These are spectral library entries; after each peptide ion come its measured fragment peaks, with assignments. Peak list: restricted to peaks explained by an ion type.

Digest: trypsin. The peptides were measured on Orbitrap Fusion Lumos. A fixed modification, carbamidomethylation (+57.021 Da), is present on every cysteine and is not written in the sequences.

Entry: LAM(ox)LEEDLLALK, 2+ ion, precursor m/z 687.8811
mz 129.102; intensity 15; ann y1-H2O
mz 130.086; intensity 11; ann y1-NH3
mz 147.112; intensity 27; ann y1
mz 157.133; intensity 32; ann a2
mz 185.128; intensity 38; ann b2
mz 219.079; intensity 20; ann internal AM(ox)
mz 233.131; intensity 30; ann internal M(ox)L-CO
mz 260.196; intensity 29; ann y2
mz 261.126; intensity 14; ann internal M(ox)L
mz 268.165; intensity 11; ann b3-CH4SO
mz 331.232; intensity 45; ann y3
mz 332.163; intensity 50; ann b3
mz 390.169; intensity 10; ann internal M(ox)LE
mz 413.240; intensity 6; ann internal DLLA
mz 444.317; intensity 21; ann y4
mz 487.201; intensity 11; ann internal LEED
mz 557.400; intensity 24; ann y5
mz 672.430; intensity 19; ann y6
mz 754.357; intensity 7; ann b7-CH4SO
mz 801.469; intensity 48; ann y7
mz 867.443; intensity 15; ann b8-CH4SO
mz 912.506; intensity 8; ann y8-H2O
mz 930.512; intensity 99; ann y8
mz 1043.595; intensity 100; ann y9
mz 1126.637; intensity 43; ann y10-CH4SO
mz 1190.627; intensity 21; ann y10
mz 1197.670; intensity 19; ann y11-CH4SO
mz 1261.662; intensity 7; ann y11
Chance of being right: 0.99

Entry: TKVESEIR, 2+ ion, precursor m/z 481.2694
mz 212.139; intensity 7; ann b2-H2O
mz 230.150; intensity 22; ann b2
mz 288.202; intensity 14; ann y2
mz 329.218; intensity 8; ann b3
mz 504.277; intensity 15; ann y4
mz 633.319; intensity 41; ann y5
mz 732.387; intensity 100; ann y6
mz 860.482; intensity 14; ann y7
Chance of being right: 0.99